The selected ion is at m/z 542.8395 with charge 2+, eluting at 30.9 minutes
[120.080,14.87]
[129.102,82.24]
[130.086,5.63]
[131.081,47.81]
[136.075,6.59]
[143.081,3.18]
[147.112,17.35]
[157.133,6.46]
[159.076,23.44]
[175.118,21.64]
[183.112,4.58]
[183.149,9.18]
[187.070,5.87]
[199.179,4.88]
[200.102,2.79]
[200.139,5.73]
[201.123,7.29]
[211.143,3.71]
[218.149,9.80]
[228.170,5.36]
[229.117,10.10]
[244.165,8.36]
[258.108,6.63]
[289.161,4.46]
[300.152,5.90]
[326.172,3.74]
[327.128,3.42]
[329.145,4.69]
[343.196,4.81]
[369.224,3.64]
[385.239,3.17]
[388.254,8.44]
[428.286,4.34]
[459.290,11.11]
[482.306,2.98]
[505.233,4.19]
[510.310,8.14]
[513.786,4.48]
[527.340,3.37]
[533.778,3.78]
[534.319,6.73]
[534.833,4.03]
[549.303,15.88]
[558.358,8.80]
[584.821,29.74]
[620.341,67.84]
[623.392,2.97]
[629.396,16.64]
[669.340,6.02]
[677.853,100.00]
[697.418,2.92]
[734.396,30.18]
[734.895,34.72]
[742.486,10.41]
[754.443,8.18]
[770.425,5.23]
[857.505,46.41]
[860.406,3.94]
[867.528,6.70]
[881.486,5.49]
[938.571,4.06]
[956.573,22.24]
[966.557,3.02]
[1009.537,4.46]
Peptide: KVDIAVAGLAK (99%)
Modifications: none; Molecular formula: C49H89N13O14; Mass error: -0.7 ppm; Explained intensity: 36%; Backbone bonds with an ion: 10 of 10; From protein: Transcription initiation factor TFIID subunit 11 (taf-11.2, Q21417); Precursor neutral mass: 1083.664 Da; Order not shown by the fragments: none
Peaks accounted for: {"147.11": "y1+", "218.15": "y2+", "388.25": "y4+", "459.29": "y5+", "558.36": "y6+", "629.40": "y7+", "742.49": "y8+", "857.51": "y9+", "956.57": "y10+", "228.17": "b2+", "343.20": "b3+", "697.42": "b7+", "754.44": "b8+", "867.53": "b9+", "938.57": "b10+", "129.10": "y1-H2O+", "130.09": "y1-NH3+", "200.14": "y2-H2O+", "201.12": "y2-NH3+", "211.14": "b2-NH3+", "326.17": "b3-NH3+", "534.32": "precursor-NH3++", "300.15": "int. DIA"}

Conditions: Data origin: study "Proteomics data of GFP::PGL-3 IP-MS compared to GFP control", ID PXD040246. Sample species: Caenorhabditis elegans. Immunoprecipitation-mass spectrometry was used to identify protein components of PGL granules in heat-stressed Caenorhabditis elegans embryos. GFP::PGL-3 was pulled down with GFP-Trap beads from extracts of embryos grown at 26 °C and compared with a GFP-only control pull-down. The sample: material: embryos; treatment: heat stress (26 °C); extract: GFP-Trap immunoprecipitation. Protease for the digest: trypsin. How were the spectra acquired? On Orbitrap Exploris 480, using HCD.